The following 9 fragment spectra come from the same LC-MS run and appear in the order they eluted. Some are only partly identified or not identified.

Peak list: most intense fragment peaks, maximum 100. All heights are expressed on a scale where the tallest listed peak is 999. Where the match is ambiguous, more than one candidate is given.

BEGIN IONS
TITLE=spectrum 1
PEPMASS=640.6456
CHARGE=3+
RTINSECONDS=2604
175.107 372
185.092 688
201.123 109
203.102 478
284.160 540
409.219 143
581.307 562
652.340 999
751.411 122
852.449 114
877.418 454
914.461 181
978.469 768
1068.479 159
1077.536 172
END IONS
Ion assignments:
409.219,y3
581.307,y5
652.340,y6
751.411,y7
852.449,y8
1068.479,b11
Peptide matches:
* AGQPGREDAADTVATAYAR 90%
Calculated mass: 1918.9133 Da

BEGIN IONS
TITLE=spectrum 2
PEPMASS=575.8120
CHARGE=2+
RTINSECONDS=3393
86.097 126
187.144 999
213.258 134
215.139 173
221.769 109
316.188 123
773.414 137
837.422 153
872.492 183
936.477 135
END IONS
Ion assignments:
837.422,y7
936.477,y8
215.139,b2
773.414,y7-CH4SO
187.144,a2
86.097,imm. L/I
Peptide matches:
* TLVSSM(ox)IIDR 60%

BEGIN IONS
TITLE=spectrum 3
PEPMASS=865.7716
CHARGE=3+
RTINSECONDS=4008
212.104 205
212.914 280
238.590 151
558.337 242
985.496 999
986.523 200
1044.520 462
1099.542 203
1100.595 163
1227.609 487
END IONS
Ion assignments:
558.337,y5
985.496,y9
1099.542,y10
1227.609,y12
1044.520,b9
212.104,int(PN)
Peptide matches:
* AIEQAIRDM(ox)PNLGANPTNDGNLVR 60%

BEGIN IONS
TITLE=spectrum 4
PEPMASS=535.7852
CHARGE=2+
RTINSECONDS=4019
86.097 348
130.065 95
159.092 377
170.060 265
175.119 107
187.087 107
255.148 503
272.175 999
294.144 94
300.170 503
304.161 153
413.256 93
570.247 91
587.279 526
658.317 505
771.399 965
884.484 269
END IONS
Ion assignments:
175.119,y1
304.161,y2
587.279,y5
294.144,y5++
658.317,y6
771.399,y7
884.484,y8
300.170,b2
413.256,b3
570.247,y5-NH3
272.175,a2
86.097,imm. L/I
159.092,imm. W
Peptide matches:
* WLIAPGEER 99%
Calculated mass: 1069.5556 Da

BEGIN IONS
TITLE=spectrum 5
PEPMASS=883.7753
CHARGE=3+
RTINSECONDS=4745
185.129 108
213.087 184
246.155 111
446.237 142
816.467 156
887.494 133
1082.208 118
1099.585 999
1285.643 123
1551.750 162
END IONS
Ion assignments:
246.155,y2
446.237,y4
816.467,y8
887.494,y9
1099.585,y11
1285.643,y13
185.129,b2
213.087,int(PD)
Peptide matches:
* LAASLAHGALSNEEGEPDASALVAEAR 90%
Calculated mass: 2648.3042 Da

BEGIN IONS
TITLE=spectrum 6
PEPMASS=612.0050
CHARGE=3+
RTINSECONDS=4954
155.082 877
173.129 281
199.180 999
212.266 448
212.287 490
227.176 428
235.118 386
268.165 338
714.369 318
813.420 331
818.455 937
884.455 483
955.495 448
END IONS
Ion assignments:
818.455,y8
227.176,b2
199.180,a2
Peptide matches:
* IILVNDPHNPTGAIFGR 60%

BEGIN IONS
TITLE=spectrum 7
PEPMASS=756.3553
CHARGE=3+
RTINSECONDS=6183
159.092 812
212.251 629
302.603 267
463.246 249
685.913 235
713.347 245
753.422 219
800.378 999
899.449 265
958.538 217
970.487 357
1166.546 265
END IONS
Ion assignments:
463.246,y5
713.347,y7
800.378,y8
899.449,y9
970.487,y10
1166.546,b10
159.092,y3-H2O++
Peptide matches:
* ALPFHAPMDWMAVSSYGASTK 90%
Calculated mass: 2266.0551 Da

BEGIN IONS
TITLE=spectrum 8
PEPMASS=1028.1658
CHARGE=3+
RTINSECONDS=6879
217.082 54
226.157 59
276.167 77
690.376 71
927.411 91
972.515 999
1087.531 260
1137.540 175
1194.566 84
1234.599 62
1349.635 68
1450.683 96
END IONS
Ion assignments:
276.167,y2
690.376,y6
972.515,y9
1087.531,y10
1234.599,y11
1349.635,y12
1450.683,y13
927.411,b8
1137.540,b10
1194.566,b11
217.082,int(DT)
Peptide matches:
* AKGFDTFC(cam)PLGPVIETDFDPANATIETR 90%
Calculated mass: 3081.4754 Da

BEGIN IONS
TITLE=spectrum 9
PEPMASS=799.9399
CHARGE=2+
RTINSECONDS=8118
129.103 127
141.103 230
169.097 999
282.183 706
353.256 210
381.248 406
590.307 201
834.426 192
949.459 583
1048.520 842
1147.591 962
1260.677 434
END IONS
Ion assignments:
590.307,y5
834.426,y7
949.459,y8
1048.520,y9
1147.591,y10
1260.677,y11
141.103,int(PA-CO)
169.097,int(PA)
282.183,int(PAI)
381.248,int(VPAI)
Peptide matches:
* AVPAIVVDMLWSAAR 90%
Calculated mass: 1597.8650 Da

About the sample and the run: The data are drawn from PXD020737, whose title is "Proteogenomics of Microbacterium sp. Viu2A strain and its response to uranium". The sample originates from Microbacterium sp. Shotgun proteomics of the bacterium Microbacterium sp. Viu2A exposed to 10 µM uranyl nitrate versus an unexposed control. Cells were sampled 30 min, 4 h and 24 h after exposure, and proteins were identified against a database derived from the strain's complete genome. Recorded for this sample: strain: Viu2A. The peptides result from digestion with trypsin. For these measurements the instrument was Q Exactive HF.